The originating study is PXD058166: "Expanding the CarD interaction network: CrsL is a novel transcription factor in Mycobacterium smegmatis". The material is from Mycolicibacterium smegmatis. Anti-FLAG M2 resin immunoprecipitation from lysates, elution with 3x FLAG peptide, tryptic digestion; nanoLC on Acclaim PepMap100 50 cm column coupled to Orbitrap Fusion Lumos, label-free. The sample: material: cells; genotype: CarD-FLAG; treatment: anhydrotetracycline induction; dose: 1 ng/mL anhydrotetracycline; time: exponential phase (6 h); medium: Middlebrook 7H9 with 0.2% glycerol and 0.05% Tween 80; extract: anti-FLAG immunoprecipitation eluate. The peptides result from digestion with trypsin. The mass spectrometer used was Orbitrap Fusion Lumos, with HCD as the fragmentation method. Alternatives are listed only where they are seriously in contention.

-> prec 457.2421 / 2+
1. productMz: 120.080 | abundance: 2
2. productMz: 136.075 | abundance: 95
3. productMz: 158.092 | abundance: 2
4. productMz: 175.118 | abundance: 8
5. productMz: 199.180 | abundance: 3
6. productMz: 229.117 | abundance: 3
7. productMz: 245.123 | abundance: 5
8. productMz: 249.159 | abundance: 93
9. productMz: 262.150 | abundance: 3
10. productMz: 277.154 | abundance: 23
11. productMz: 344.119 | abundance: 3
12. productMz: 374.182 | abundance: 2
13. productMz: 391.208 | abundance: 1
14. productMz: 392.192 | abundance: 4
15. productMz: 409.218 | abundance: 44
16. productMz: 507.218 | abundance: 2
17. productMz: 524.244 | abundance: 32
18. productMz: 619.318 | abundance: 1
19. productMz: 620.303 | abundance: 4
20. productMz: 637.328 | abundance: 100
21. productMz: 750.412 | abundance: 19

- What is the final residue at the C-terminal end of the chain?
  It is arginine (R).

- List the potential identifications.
  1. YLLDFSR (confidence 0.99)

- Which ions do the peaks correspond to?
  120.080 -> immonium F, 136.075 -> immonium Y, 158.092 -> y1-NH3, 175.118 -> y1, 229.117 -> internal LD, 245.123 -> y2-NH3, 249.159 -> a2, 262.150 -> y2, 277.154 -> b2, 391.208 -> y3-H2O, 392.192 -> y3-NH3, 409.218 -> y3, 507.218 -> y4-NH3, 524.244 -> y4, 619.318 -> y5-H2O, 620.303 -> y5-NH3, 637.328 -> y5, 750.412 -> y6